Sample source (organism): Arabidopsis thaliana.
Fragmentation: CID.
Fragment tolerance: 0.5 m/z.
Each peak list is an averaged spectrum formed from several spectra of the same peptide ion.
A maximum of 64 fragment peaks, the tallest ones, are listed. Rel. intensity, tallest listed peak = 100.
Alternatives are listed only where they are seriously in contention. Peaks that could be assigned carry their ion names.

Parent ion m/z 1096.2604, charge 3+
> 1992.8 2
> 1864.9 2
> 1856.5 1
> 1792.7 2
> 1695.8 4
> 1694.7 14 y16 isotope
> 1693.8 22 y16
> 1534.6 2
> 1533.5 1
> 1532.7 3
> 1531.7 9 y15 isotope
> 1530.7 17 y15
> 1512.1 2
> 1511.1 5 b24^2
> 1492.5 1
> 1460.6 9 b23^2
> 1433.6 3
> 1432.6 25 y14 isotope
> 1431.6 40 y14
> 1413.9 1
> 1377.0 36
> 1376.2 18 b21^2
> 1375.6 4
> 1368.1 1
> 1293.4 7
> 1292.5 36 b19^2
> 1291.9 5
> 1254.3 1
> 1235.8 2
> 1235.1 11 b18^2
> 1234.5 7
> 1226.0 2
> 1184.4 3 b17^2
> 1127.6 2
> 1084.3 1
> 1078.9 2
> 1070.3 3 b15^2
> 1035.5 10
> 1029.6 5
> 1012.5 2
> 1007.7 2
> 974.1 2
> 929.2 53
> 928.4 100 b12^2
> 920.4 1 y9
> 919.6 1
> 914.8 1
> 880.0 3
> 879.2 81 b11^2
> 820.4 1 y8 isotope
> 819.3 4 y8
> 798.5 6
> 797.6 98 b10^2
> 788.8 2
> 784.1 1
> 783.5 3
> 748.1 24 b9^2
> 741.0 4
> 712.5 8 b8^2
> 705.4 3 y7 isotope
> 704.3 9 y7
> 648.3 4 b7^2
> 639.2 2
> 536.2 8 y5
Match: [iTRAQ8plex]-K[iTRAQ8plex]GSITSIQAVYVPADDLTDPAPATTF
Assignment confidence: 99%
Share of listed intensity explained: 74%
From protein: ATP synthase subunit beta, chloroplastic (atpB, P19366)
Order taken from the database: K1-I7, P13-D15, D16-L17, P20-A21, P22-A23, T25-F26